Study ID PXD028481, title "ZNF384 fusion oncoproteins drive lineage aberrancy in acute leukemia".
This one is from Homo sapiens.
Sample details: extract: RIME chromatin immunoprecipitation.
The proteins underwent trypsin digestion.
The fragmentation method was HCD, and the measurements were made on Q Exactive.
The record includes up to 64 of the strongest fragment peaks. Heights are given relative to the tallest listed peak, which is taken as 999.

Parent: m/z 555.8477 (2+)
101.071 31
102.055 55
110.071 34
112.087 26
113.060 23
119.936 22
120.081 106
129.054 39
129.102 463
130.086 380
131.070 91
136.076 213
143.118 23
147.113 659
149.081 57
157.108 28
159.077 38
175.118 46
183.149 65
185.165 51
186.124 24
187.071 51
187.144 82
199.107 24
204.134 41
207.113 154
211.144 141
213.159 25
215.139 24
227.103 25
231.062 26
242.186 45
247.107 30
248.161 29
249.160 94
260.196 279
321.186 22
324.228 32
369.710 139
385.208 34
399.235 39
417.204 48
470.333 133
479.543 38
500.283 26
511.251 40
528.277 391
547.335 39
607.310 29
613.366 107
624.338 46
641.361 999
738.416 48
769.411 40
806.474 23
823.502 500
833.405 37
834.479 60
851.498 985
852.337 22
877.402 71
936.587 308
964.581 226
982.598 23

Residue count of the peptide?
It contains 9 residues.

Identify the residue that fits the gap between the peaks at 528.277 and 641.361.
The gap equals 113.084 and corresponds to leucine or isoleucine (L/I), which has a residue mass of 113.084.

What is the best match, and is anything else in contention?
* RLEEIPLIK	99%

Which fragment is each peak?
{"102.06": "imm E", "112.09": "imm R-17", "129.10": "y1-18", "130.09": "y1-17", "147.11": "y1", "183.15": "IP-28 internal", "211.14": "IP internal", "242.19": "y2-18", "260.20": "y2", "321.19": "b5^2", "324.23": "IPL internal", "369.71": "b6^2", "399.24": "b3", "470.33": "y4", "500.28": "a4", "511.25": "b4-17", "528.28": "b4", "547.34": "p-17^2", "613.37": "a5", "624.34": "b5-17", "641.36": "b5", "738.42": "b6", "823.50": "a7", "834.48": "b7-17", "851.50": "b7", "936.59": "a8", "964.58": "b8"}

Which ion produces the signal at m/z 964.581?
mz=964.581; ion=b8; description=the first 8 residues (RLEEIPLI), charge 1+

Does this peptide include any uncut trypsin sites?
n = 1; after R1.